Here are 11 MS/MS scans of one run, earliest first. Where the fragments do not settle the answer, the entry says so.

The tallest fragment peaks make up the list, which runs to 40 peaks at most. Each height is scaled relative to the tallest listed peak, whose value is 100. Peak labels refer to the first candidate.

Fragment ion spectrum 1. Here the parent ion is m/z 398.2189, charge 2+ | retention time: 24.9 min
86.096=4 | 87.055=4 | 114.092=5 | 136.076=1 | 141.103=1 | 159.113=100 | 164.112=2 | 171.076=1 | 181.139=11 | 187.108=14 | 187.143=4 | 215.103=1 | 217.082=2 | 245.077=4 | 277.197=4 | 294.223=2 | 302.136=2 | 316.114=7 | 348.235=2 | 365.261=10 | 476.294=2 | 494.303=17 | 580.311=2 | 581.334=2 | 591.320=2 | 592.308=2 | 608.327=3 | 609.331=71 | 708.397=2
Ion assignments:
86.096  imm(L/I)
159.113  a2
164.112  y1-NH3
181.139  y1
187.108  b2
215.103  int(VD)
217.082  int(DE-CO)
245.077  int(DE)
277.197  y2-NH3
294.223  y2
302.136  b3
316.114  int(DEA)
348.235  y3-NH3
365.261  y3
476.294  y4-H2O
494.303  y4
591.320  y5-H2O
592.308  y5-NH3
609.331  y5
708.397  y6
Peptide: SVDEALR(+6)
Certainty: high
Modifications: a heavy SILAC label on R7; Intensity explained: 92%; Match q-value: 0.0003; Precursor neutral mass: 794.423 Da

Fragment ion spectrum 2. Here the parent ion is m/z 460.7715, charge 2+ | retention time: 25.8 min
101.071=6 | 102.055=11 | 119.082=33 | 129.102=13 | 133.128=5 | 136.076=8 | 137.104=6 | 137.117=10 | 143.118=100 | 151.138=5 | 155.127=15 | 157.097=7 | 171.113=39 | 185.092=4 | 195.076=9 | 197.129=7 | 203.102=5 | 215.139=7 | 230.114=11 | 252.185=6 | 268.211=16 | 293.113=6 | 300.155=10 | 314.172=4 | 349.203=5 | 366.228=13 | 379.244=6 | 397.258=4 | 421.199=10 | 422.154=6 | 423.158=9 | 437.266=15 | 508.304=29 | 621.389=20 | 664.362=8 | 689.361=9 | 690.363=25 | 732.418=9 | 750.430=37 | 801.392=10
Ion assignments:
102.055  imm(E)
133.128  y1-H2O
143.118  a2
151.138  y1
171.113  b2
252.185  y2
300.155  b3
314.172  int(ELA)
349.203  y3-NH3
366.228  y3
437.266  y4
508.304  y5
621.389  y6
732.418  y7-H2O
750.430  y7
Peptide: AVELAANTK(+4)
Certainty: high
Modifications: a SILAC label on K9; Intensity explained: 55%; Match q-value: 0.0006; Precursor neutral mass: 919.528 Da

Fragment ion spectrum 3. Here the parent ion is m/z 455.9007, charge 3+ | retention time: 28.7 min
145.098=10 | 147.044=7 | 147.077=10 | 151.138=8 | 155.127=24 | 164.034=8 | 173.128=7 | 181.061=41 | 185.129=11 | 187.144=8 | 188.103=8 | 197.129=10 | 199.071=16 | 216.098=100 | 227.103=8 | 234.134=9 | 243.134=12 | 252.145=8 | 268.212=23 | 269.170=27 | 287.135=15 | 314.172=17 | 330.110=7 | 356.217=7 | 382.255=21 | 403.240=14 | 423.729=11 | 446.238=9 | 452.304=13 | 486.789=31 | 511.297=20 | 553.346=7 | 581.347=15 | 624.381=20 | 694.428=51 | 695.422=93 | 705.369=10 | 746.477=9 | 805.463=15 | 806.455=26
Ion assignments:
155.127  y1
268.212  y2
486.789  y8^2
746.477  y6
Peptide: YDDPEVQK(+8)DIK(+8)
Certainty: low
Precursor neutral mass: 1364.680 Da

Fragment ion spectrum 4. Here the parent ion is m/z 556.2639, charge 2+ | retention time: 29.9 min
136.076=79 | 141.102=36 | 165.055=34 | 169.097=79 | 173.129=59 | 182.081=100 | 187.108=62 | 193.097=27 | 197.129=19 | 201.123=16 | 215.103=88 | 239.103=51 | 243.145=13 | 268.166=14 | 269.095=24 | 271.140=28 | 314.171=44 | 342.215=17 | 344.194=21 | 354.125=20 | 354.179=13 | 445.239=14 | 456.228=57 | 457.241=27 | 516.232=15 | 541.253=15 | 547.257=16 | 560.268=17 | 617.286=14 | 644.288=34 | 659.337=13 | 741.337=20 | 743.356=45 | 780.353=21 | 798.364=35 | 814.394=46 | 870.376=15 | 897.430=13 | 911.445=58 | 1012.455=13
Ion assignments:
541.253  y4
547.257  precursor-H2O^2
741.337  y6
870.376  y7
Peptide: QLEAETGC[+125.0477]K[+8.0142]
Certainty: low
Precursor neutral mass: 1110.513 Da

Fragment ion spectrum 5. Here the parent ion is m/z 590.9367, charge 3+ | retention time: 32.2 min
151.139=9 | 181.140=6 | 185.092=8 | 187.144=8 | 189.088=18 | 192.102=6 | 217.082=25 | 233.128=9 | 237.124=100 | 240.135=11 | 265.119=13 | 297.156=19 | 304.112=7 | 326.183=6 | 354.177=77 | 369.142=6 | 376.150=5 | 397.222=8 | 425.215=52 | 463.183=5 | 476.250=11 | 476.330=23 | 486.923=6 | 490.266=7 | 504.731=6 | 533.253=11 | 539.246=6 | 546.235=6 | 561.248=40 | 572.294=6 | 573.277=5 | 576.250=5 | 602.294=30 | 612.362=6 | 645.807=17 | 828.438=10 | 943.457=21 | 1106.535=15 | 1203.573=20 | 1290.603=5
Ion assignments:
151.139  y1
237.124  a2
265.119  b2
304.112  int(SES)
376.150  int(PYD)
463.183  b4-H2O
602.294  y9^2
612.362  y4
645.807  y10^2
828.438  y6
943.457  y7
1106.535  y8
1203.573  y9
1290.603  y10
Peptide: TYSESPYDTDC[+125.0477]TK[+4.0251]K[+4.0251]
Certainty: fairly high
Precursor neutral mass: 1769.788 Da

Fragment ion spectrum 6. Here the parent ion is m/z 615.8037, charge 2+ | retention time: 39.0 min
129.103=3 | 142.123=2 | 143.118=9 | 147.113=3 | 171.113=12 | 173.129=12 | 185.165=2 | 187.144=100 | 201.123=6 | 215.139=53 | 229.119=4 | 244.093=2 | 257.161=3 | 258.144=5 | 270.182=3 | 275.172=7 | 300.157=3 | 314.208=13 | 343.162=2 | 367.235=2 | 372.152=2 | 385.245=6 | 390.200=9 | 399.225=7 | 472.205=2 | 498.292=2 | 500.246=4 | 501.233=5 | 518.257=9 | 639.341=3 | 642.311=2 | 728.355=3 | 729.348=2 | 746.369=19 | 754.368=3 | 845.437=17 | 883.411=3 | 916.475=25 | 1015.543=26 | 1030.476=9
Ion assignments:
173.129  a2
201.123  b2
639.341  y5
754.368  y6
883.411  y7
1030.476  y8
Peptide: TVFEDTVEER(+6)
Certainty: medium
Precursor neutral mass: 1229.593 Da

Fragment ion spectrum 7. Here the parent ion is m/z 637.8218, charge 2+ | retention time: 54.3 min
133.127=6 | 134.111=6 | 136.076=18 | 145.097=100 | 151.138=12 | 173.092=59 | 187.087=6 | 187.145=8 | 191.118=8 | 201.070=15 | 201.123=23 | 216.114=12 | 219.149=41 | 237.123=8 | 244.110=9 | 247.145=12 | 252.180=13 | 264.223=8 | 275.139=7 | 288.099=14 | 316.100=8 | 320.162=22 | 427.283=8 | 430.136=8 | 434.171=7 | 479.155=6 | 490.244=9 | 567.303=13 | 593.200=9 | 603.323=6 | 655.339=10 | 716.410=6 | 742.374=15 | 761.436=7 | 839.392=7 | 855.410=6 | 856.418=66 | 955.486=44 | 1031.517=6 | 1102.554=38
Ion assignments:
133.127  y1-H2O
134.111  y1-NH3
136.076  imm(Y)
145.097  a2
151.138  y1
173.092  b2
219.149  int(FV-CO)
247.145  int(FV)
264.223  y2
320.162  b3
427.283  y3
593.200  int(NSC[+125.0477]Y)
655.339  y4
742.374  y5
839.392  y6-NH3
856.418  y6
955.486  y7
1102.554  y8
Peptide: TAFVNSC[+125.0477]YIK[+4.0251]
Certainty: fairly high
Precursor neutral mass: 1273.629 Da

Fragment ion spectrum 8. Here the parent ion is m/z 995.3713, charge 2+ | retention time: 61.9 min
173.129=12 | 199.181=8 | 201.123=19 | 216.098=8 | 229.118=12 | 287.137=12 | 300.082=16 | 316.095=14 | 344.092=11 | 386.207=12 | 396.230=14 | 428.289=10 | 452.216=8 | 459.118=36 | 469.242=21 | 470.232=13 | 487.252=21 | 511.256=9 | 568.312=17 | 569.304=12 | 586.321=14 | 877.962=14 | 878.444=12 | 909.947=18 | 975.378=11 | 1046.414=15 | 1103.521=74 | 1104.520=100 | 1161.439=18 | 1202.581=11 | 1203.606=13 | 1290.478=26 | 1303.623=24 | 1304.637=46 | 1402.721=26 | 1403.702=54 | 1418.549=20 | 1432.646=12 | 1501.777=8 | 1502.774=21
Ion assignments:
316.095  a2
344.092  b2
459.118  b3
975.378  y6
1046.414  y7
1161.439  y8
1290.478  y9
1418.549  y10
Peptide: DC[+125.0477]DLQEDAC[+125.0477]YNC[+125.0477]GR[+10.0083]
Certainty: fairly high
Precursor neutral mass: 1988.728 Da

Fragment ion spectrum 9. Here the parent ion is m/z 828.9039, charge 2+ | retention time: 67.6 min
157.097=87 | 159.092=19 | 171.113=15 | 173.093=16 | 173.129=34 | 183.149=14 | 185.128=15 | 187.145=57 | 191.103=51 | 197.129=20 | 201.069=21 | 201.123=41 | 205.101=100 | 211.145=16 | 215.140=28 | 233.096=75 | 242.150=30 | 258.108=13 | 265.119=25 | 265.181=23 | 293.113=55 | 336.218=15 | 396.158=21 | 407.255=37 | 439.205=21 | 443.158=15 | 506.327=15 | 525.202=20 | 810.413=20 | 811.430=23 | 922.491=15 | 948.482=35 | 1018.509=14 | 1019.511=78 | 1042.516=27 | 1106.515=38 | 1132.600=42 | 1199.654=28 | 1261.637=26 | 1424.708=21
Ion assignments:
171.113  int(VA)
185.128  int(LA)
205.101  a2
233.096  b2
242.150  int(VAA)
265.119  int(YE-CO)
265.181  y2
293.113  int(YE)
336.218  y3
396.158  b3
407.255  y4
443.158  int(C[+125.0477]DV)
506.327  y5
525.202  b4
948.482  y8
1019.511  y9
1132.600  y10
1261.637  y11
1424.708  y12
Peptide: TMYELAC[+125.0477]DVVAANK[+4.0251]
Certainty: fairly high
Precursor neutral mass: 1655.793 Da

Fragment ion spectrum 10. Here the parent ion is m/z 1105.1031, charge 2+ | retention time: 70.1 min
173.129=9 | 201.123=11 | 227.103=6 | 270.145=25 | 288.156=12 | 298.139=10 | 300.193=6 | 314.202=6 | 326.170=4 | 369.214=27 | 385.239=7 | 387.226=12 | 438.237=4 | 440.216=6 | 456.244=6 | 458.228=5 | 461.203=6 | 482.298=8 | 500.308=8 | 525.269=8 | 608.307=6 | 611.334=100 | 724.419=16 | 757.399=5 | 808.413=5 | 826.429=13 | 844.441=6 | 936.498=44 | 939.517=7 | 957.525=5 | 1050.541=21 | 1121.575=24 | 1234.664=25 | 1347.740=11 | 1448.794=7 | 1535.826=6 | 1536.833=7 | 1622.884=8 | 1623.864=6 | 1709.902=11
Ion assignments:
173.129  a2
201.123  b2
227.103  int(PE)
270.145  b3-H2O
288.156  b3
298.139  int(PEA)
300.193  int(LSV)
314.202  y2
326.170  int(PDI)
369.214  b4-H2O
385.239  y3
387.226  b4
440.216  int(NPDI)
461.203  int(PEAY)
482.298  b5-H2O
500.308  b5
611.334  y5
724.419  y6
844.441  b9-H2O
936.498  y8
957.525  b10-H2O
1050.541  y9
1121.575  y10
1234.664  y11
1347.740  y12
1448.794  y13
1535.826  y14
1536.833  y14+i
1709.902  y16
Peptide: SLSVLSSSTIIANPDIPEAYK(+4)
Certainty: high
Modifications: a SILAC label on K21; Intensity explained: 86%; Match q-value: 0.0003; Precursor neutral mass: 2208.192 Da

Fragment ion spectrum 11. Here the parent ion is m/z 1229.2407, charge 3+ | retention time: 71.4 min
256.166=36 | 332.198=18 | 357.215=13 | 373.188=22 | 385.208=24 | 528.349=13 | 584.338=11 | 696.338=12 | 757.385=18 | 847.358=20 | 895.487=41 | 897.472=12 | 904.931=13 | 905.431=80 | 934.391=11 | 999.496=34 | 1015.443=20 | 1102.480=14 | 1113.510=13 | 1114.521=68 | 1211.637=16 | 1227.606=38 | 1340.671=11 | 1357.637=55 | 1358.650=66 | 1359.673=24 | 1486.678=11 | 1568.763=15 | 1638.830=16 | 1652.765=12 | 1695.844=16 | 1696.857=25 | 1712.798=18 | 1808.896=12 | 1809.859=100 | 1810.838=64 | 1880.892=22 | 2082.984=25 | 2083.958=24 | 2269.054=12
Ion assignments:
256.166  b3
357.215  a4
373.188  int(PFQ)
385.208  b4
528.349  y4
696.338  int(PGSC[+125.0477]II)
757.385  b7
905.431  y14^2
999.496  y7
1114.521  y8
1227.606  y9
1486.678  b14-H2O
1568.763  y11
1712.798  y13
1809.859  y14
1880.892  y15
2269.054  y19
Peptide: AALEPFQTEEDSVSVSDAPGSC[+125.0477]IIDC[+125.0477]NENTR[+6.0201]K[+4.0251]
Certainty: fairly high
Precursor neutral mass: 3684.700 Da

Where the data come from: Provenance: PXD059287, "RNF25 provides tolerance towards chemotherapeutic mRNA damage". The sample is from Homo sapiens. SILAC HAP1 lysates (RIPA, 500 mM NaCl, sonication) pooled 1:1:1, acetone precipitated, trypsin digested; diGly antibody or TiO2 enrichment, SCX fractionation, StageTips; nanoLC C18 55 cm, DDA top15 HCD on Orbitrap. The enzyme used for digestion was trypsin. Acquisition details: instrument Q Exactive Plus, fragmentation HCD.